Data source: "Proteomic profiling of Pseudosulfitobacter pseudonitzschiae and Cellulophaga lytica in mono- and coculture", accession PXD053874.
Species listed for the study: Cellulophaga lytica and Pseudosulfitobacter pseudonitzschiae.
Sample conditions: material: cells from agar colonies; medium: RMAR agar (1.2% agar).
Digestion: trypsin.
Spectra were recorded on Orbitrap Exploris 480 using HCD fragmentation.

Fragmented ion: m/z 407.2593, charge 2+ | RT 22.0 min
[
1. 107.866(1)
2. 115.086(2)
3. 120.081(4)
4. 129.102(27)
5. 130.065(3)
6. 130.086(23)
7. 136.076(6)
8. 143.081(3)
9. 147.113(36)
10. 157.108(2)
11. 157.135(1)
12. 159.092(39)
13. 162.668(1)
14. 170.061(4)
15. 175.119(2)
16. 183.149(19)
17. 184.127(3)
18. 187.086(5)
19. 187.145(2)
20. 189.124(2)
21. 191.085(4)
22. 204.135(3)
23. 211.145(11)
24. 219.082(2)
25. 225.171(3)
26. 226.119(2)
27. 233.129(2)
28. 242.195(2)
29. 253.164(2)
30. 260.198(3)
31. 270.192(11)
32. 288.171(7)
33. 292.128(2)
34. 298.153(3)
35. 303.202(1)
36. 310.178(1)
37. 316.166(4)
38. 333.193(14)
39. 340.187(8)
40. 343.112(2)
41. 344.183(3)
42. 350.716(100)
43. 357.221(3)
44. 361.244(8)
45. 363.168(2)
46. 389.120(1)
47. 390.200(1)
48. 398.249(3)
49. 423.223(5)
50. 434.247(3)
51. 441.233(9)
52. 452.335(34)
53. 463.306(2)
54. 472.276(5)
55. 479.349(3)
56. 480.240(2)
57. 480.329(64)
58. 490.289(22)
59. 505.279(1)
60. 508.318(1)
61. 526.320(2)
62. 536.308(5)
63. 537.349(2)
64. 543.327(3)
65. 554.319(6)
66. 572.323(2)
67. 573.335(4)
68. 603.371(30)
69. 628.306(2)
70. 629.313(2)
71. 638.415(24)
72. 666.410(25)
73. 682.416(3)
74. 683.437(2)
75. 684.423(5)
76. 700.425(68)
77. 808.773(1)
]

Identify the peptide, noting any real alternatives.
IPIETLK
Estimated confidence: firm

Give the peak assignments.
350.716 is y6^2; 700.425 is y6; 147.113 is y1; 603.371 is y5; 129.102 is y1-H2O; 130.086 is y1-NH3; 490.289 is y4; 183.149 is a2; 211.145 is b2; 441.233 is int. PIET; 340.187 is int. PIE; 361.244 is y3; 554.319 is b5; 536.308 is b5-H2O; 472.276 is y4-H2O; 344.183 is int. IET; 398.249 is precursor-H2O^2; 260.198 is y2; 682.416 is y6-H2O; 526.320 is a5

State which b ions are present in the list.
b2 and b5.

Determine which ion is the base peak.
m/z 350.716 is assigned as y6^2, that is, the last 6 residues (PIETLK), charge 2+.

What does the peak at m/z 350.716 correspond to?
It is y6^2 at m/z 350.716: the last 6 residues (PIETLK), charge 2+.